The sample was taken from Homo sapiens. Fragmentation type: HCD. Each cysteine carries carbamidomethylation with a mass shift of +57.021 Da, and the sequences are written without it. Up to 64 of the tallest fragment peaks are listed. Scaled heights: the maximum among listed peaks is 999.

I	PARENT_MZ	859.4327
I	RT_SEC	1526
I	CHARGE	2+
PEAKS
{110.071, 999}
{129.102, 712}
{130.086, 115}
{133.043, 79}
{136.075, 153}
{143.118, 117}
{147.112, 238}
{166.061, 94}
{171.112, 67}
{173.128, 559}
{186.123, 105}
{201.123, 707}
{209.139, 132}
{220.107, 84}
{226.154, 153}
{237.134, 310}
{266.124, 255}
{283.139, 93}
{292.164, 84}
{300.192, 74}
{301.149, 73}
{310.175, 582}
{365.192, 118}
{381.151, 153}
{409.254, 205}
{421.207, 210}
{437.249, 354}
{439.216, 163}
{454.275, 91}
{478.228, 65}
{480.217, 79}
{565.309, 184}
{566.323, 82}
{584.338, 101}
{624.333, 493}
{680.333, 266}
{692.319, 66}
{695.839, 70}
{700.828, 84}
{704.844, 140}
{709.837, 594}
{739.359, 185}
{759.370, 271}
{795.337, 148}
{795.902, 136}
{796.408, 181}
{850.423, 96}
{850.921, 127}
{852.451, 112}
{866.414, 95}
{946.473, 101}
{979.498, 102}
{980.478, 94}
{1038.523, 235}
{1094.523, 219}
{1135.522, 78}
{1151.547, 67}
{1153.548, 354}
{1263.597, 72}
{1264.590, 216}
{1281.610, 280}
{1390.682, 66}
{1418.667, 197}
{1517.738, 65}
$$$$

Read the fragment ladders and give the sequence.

Precursor m/z = 859.4327, charge = 2+, neutral mass = 1716.851 Da.

y ions read from the C-terminal end; the starting point is water plus a proton (19.018):
y1 147.112: +128.094 = K
y2 310.175: +163.063 = Y
y3 439.216: +129.041 = E
y5 624.333: +185.117 = tentatively G + K, order unknown
y6 739.359: +115.026 = tentatively D
y7 852.451: +113.092 = L/I
y8 1038.523: +186.072 = W
y9 1153.548: +115.025 = D
y10 1281.610: +128.062 = Q
y11 1418.667: +137.057 = H
y12 1517.738: +99.071 = V
What remains between the final y ion and the whole peptide (MH+)? 200.12 = tentatively L/I + S, or T + V, order unknown

b ladder, starting at 1.007 for a proton, read from the N-terminus:
b2 201.123: +200.116 = tentatively L/I + S, or T + V, order unknown
b3 300.192: +99.069 = V
b4 437.249: +137.057 = H
b5 565.309: +128.060 = Q
b6 680.333: +115.024 = D
b7 866.414: +186.081 = W
b8 979.498: +113.084 = L/I
b9 1094.523: +115.025 = tentatively D
b10 1151.547: +57.024 = G

The complement of y 439.216 lies 128.10 from b 1151.547: K

Sequence with mass gaps: {200.116}VHQDWL{115.025}GKEYK. L stands for leucine or isoleucine, which have the same mass.

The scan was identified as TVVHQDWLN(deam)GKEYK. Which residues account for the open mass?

- TV: calculated 200.116, observed 200.116
- N(deam): calculated 115.027, observed 115.025
Total: 1716.847 Da calculated, 1716.851 Da from the precursor.

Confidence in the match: 99%
Peak assignments: imm(H) = 110.071 | y1-H2O = 129.102 | b2 = 201.123 | y11^2 = 709.837 | y2 = 310.175 | a2 = 173.128 | y5 = 624.333 | b4 = 437.249 | y9 = 1153.548 | int(VH) = 237.134 | y10 = 1281.610 | y12^2 = 759.370 | b6 = 680.333 | int(HQ) = 266.124 | y1 = 147.112 | y8 = 1038.523 | b9 = 1094.523 | y10-NH3 = 1264.590 | y3-H2O = 421.207 | a4 = 409.254 | y11 = 1418.667 | y6 = 739.359 | b5 = 565.309 | y3 = 439.216 | imm(Y) = 136.075 | int(HQD) = 381.151 | b12^2 = 704.844 | int(VH-CO) = 209.139 | precursor-NH3^2 = 850.921 | int(VHQ) = 365.192 | y1-NH3 = 130.086 | y7 = 852.451 | int(GK) = 186.123 | b8 = 979.498 | precursor-H2O^2 = 850.423 | b7 = 866.414 | y2-H2O = 292.164 | y11-H2O^2 = 700.828 | int(VHQD) = 480.217 | b3 = 300.192 | int(N(deam)GK) = 301.149 | y10-H2O = 1263.597 | b12-H2O^2 = 695.839 | b10 = 1151.547 | b12-H2O = 1390.682 | y12 = 1517.738 | int(GKEY) = 478.228